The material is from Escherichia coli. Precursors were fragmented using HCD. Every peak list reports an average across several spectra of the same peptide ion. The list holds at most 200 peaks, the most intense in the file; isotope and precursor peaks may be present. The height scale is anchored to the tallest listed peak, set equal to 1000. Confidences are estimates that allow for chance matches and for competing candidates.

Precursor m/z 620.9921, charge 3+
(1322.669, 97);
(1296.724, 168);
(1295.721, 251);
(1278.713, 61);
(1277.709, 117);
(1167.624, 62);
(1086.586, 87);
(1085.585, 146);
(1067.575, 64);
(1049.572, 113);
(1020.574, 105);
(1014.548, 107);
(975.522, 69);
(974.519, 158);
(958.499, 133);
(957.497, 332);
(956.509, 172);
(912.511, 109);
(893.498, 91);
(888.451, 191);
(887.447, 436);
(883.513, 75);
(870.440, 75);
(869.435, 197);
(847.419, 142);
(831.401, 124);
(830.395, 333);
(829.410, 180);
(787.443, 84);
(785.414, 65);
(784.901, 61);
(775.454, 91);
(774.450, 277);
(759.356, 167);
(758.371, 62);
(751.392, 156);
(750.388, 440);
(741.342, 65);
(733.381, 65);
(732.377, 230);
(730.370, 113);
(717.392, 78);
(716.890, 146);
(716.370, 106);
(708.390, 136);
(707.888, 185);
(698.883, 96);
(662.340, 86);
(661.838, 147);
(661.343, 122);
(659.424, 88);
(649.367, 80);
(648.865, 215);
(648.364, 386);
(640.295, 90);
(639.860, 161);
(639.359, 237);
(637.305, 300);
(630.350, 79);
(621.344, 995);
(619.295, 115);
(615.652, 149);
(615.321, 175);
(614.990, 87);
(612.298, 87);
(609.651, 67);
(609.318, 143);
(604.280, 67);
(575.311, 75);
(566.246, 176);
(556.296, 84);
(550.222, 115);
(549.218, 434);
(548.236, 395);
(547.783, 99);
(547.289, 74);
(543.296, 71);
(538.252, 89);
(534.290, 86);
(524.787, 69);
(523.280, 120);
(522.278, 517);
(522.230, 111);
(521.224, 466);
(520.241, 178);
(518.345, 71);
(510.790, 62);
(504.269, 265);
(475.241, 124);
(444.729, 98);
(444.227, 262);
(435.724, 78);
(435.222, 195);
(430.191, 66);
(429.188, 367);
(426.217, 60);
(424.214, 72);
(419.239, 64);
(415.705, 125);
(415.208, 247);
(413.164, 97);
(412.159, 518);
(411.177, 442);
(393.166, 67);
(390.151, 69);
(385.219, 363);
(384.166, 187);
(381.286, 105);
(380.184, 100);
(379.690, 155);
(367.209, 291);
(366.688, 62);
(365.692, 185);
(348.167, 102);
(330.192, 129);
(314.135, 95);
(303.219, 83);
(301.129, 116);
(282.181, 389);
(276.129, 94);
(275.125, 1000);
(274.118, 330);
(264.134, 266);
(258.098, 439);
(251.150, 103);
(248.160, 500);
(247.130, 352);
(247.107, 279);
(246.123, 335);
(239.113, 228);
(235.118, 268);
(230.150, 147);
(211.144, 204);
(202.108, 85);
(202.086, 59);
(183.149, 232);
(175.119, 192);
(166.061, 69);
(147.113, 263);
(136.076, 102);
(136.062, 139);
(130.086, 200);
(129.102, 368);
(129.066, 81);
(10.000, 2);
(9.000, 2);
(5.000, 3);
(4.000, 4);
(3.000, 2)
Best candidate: QYHHPLAI[+14.0157]HLDHHTK
Reliability: 99%
Next best: -
Modified residues: methylation on I8
Elemental formula: C85H125N27O21
Share of listed intensity explained: 74%
Bond coverage: 11 of 14
From protein: D-tagatose-1,6-bisphosphate aldolase subunit GatY (gatY, P0C8J6)
Species: Escherichia coli
Stretches of unproven order: Q1-H3, P5-L6
Fragment matches:
  147.11 y1
  248.16 y2
  385.22 y3
  522.28 y4
  637.31 y5
  750.39 y6
  887.45 y7
  444.23 y7^2
  1014.55 y8
  1085.59 y9
  543.30 y9^2
  1295.72 y11
  648.36 y11^2
  716.89 y12^2
  429.19 b3
  566.25 b4
  847.42 b7
  424.21 b7^2
  974.52 b8
  556.30 b9^2
  129.10 y1-H2O
  130.09 y1-NH3
  230.15 y2-H2O
  367.21 y3-H2O
  504.27 y4-H2O
  619.30 y5-H2O
  732.38 y6-H2O
  366.69 y6-H2O^2
  869.44 y7-H2O
  435.22 y7-H2O^2
  1067.58 y9-H2O
  534.29 y9-H2O^2
  1277.71 y11-H2O
  639.36 y11-H2O^2
  707.89 y12-H2O^2
  274.12 b2-H2O
  411.18 b3-H2O
  412.16 b3-NH3
  548.24 b4-H2O
  549.22 b4-NH3
  758.37 b6-H2O
  759.36 b6-NH3
  379.69 b6-H2O^2
  380.18 b6-NH3^2
  829.41 b7-H2O
  830.40 b7-NH3
  415.21 b7-H2O^2
  956.51 b8-H2O
  957.50 b8-NH3
  547.29 b9-H2O^2
  547.78 b9-NH3^2
  1322.67 b11-NH3
  661.34 b11-H2O^2
  661.84 b11-NH3^2
  730.37 b12-NH3^2
  264.13 a2
  538.25 a4
  614.99 precursor-H2O^3
  615.32 precursor-NH3^3
  183.15 internal PL-CO
  211.14 internal PL
  235.12 internal HP
  239.11 internal HT
  247.13 internal HH-CO
  251.15 internal HL
  275.13 internal HH
  282.18 internal PLA
  301.13 internal YH
  390.15 internal DHH
  419.24 internal HPLA
  659.42 internal PLAI[+14.0157]HL
  136.08 imm Y
  276.13 internal HH isotope
  413.16 b3-NH3 isotope
  415.71 b7-H2O^2 isotope
  430.19 b3 isotope
  435.72 y7-H2O^2 isotope
  444.73 y7^2 isotope
  523.28 y4 isotope
  550.22 b4-NH3 isotope
  615.65 precursor-NH3^3 isotope
  639.86 y11-H2O^2 isotope
  648.87 y11^2 isotope
  649.37 y11^2 2nd isotope
  662.34 b11-NH3^2 isotope
  708.39 y12-H2O^2 isotope
  717.39 y12^2 isotope
  733.38 y6-H2O isotope
  751.39 y6 isotope
  831.40 b7-NH3 isotope
  870.44 y7-H2O isotope
  888.45 y7 isotope
  958.50 b8-NH3 isotope
  975.52 b8 isotope
  1086.59 y9 isotope
  1278.71 y11-H2O isotope
  1296.72 y11 isotope